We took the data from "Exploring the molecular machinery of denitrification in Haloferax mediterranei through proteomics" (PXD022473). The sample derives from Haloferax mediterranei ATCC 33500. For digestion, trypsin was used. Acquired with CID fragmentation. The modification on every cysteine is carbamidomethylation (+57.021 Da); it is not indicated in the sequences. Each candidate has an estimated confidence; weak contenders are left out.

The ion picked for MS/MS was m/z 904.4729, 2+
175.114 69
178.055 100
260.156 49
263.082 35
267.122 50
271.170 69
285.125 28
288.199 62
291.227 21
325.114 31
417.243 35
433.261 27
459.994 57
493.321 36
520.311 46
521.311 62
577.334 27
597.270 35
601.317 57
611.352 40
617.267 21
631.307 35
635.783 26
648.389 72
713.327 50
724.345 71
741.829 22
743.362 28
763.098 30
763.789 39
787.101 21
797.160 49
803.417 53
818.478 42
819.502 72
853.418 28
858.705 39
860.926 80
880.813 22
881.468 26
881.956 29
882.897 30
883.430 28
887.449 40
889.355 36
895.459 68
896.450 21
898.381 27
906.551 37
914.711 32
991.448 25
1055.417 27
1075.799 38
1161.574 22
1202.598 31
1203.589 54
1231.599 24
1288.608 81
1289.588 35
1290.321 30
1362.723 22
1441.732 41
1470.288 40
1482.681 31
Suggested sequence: LLVGHGAGISENAGDELR
Certainty: very likely, 90%
Mods: none | Molecular formula: C76H126N24O27 | Calculated mass: 1806.9224 Da | Precursor error: +4.9 ppm | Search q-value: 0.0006 | Measured neutral mass: 1806.931 Da
Ions assigned: 271.170 is y2-NH3, 288.199 is y2, 417.243 is y3, 520.311 is b5, 577.334 is b6, 601.317 is b13-H2O++, 648.389 is b7, 713.327 is y14++, 818.478 is b9, 895.459 is parent-H2O++, 1202.598 is b13-NH3, 1231.599 is y12, 1288.608 is y13, 1482.681 is y15